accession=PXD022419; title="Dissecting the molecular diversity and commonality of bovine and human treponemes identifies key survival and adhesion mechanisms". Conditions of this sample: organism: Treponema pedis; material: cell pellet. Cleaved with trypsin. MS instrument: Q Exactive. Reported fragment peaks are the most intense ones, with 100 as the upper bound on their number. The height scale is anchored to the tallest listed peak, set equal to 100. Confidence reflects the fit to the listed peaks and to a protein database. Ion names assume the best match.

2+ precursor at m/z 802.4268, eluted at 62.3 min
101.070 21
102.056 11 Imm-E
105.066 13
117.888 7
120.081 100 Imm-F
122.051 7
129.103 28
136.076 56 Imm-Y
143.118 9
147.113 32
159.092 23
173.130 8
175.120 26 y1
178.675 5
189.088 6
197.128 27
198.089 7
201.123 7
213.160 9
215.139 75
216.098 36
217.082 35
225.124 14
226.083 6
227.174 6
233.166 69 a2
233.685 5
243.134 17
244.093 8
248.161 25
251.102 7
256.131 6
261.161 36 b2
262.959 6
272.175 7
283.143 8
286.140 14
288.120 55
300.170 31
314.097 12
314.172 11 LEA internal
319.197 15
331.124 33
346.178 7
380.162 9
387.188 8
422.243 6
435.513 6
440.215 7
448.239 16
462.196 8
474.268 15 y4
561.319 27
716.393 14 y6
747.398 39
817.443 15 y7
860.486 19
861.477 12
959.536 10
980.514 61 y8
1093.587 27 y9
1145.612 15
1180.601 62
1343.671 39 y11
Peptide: IFYSLYTLEAVER (95%)
PTMs: none | Chemical formula: C76H114N16O22 | Theoretical neutral mass: 1602.8294 Da | Error: +6.0 ppm | Bonds covered: 7 of 12 | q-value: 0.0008 | From protein: ABC-type multidrug/protein/lipid transportsystem, ATPase component (mdlB12, S6A8W2) | Position in protein: 563-575 | Observed mass: 1602.839 Da | Residues the ladder does not order: I1-F2, Y3-S4, L8-E9, A10-E12